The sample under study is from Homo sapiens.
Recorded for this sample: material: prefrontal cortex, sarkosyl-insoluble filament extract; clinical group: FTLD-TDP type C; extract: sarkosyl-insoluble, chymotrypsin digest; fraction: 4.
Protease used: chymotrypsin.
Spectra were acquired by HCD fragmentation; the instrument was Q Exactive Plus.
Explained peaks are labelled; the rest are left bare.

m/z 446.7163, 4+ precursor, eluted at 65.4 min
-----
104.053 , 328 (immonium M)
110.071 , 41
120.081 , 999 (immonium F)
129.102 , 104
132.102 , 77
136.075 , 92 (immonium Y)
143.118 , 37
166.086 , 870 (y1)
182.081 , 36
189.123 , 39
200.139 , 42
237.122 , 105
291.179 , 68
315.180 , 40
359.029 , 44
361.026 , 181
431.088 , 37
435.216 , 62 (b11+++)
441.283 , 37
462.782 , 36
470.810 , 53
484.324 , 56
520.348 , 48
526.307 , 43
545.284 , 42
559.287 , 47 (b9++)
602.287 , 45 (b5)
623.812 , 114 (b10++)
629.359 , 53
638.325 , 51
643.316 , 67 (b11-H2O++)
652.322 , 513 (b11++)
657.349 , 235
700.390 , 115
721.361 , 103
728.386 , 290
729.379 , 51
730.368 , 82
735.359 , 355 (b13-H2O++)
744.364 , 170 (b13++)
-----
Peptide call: DRKSDRPVYEGPSMF - probable
Modifications: none | Formula: C77H118N22O25S | Calculated mass: 1782.8359 Da | Precursor mass error: +0.1 ppm | Bonds covered: 6 of 14 | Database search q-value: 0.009 | Taxon: Homo sapiens | Stretches of unproven order: D1-D5, R6-Y9, P12-S13